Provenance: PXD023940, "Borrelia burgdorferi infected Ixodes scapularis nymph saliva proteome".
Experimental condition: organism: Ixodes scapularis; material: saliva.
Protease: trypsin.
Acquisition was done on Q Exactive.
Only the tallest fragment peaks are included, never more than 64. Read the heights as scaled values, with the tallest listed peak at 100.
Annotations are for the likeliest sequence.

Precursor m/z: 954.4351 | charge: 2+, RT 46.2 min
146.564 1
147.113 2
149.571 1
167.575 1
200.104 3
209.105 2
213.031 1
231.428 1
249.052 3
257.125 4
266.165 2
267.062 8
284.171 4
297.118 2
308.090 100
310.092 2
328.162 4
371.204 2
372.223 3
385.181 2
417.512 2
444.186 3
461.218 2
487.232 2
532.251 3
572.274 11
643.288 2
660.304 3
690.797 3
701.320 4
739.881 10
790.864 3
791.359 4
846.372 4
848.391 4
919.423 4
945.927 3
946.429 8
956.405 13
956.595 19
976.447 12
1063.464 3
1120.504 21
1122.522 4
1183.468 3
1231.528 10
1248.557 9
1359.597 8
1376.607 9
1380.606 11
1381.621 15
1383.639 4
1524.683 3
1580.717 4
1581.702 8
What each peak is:
mz,ion
147.113,y1
200.104,b3
257.125,internal-GAQ
284.171,y2
328.162,b4
371.204,y3
385.181,b5
532.251,b6
572.274,y6
643.288,b7-NH3
660.304,b7
701.320,y7
790.864,y16^2
791.359,y16^2 isotope
846.372,y17-NH3^2
848.391,y8
919.423,y9
945.927,precursor-NH3^2
976.447,y10
1063.464,y11
1120.504,y12
1231.528,y13-NH3
1248.557,y13
1359.597,y14-NH3
1376.607,y14
1580.717,y16
Candidates, best first:
* AGAQGFQQGSGAFQ[Deamidated]GGSSHK (prob. 0.99)
Modifications: deamidation on Q14 | Elemental formula: C80H118N26O29 | Bond coverage: 15 of 19 | Protein match: Glycine-rich secreted protein, putative (IscW_ISCW021554, B7Q6J3) | Protein positions: 219-238 | Order taken from the database: A1-A3, G15-S17